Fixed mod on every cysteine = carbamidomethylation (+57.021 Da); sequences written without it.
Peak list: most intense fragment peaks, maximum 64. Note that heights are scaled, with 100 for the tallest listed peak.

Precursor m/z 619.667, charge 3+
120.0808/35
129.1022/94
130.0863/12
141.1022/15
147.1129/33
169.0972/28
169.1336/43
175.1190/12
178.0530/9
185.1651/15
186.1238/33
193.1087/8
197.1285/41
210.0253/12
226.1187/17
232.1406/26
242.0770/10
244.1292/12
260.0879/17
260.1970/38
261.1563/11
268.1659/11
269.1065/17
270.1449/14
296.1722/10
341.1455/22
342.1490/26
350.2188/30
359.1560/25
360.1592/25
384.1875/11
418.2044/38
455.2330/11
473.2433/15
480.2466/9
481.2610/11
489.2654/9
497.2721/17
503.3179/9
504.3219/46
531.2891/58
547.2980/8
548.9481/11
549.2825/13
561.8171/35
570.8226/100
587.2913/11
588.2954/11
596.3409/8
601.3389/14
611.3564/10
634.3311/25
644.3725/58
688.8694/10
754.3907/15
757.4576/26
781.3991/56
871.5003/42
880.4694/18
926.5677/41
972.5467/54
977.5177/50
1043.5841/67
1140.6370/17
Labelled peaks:
y1 +R 175.1190
y4 +FQP 547.2980
y5 +S 634.3311
y6 +F 781.3991
y12 2+ 688.8694
y13 2+ +M 754.3907
y14 3+ +H 548.9481
b3 +VLH 350.2188
b4 +M 481.2610
b8 880.4694
b9 +P 977.5177
b9 2+ 489.2654
a2 185.1651
Imm-F 120.0808
y14 3+ isotope 549.2825
Candidate peptides:
1. VLHMVGDKPVFSFQPR (0.99)
PTMs: none
Elemental formula: C86H133N23O21S
Intensity explained: 19%
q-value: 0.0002
Protein match: Serine--tRNA ligase, mitochondrial (SARS2, Q9NP81)
Protein positions: 188-203
Neutral mass: 1855.979 Da

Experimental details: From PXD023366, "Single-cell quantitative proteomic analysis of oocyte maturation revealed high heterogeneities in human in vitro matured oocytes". The sample material stems from Homo sapiens. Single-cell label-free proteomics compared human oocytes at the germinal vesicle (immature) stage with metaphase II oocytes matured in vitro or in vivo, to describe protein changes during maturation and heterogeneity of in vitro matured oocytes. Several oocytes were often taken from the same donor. Sample conditions: material: oocyte (single cell); time: germinal vesicle stage; treatment: none (immature). The protease used was trypsin. The measurements used Q Exactive HF as the mass spectrometer and HCD for fragmentation.